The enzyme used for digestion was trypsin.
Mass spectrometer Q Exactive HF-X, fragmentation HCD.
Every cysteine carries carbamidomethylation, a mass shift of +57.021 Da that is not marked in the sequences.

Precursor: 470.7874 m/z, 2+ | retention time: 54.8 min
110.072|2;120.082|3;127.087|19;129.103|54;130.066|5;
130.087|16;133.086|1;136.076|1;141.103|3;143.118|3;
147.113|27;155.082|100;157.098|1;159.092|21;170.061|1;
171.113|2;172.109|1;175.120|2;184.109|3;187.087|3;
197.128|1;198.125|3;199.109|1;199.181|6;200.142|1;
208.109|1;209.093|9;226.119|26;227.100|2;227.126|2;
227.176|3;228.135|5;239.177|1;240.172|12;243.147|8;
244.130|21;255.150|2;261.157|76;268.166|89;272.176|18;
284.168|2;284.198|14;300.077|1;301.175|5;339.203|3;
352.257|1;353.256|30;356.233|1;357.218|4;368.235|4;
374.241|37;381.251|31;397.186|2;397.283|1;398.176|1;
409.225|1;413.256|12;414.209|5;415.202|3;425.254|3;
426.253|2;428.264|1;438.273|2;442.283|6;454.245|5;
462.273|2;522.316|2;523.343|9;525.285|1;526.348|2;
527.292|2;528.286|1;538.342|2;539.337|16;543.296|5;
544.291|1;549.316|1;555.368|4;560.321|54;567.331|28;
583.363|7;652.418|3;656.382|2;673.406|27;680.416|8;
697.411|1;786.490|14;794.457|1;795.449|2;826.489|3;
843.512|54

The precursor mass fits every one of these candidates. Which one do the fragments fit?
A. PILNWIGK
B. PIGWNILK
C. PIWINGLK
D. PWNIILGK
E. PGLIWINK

Option E: PGLIWINK. Counting the matched b and y ions gives 4 for A, 6 for B, 3 for C, 4 for D and 13 for E.

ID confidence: very high
Fragment ions: y1 = 147.113, y2 = 261.157, y3 = 374.241, y4 = 560.321, y5 = 673.406, y6 = 786.490, y7 = 843.512, b2 = 155.082, b3 = 268.166, b4 = 381.251, b5 = 567.331, b6 = 680.416, b7 = 794.457, y1-H2O = 129.103, y1-NH3 = 130.087, y2-H2O = 243.147, y2-NH3 = 244.130, y3-H2O = 356.233, y3-NH3 = 357.218, y4-NH3 = 543.296, y5-NH3 = 656.382, y7-NH3 = 826.489, b5-H2O = 549.316, a2 = 127.087, a3 = 240.172, a4 = 353.256, a5 = 539.337, a6 = 652.418, parent-NH3^2 = 462.273, int GL-CO = 143.118, int GL = 171.113, int LI-CO = 199.181, int IN-CO = 200.142, int LI = 227.176, int IN = 228.135, int GLI = 284.198, int LIW = 413.256, W immonium = 159.092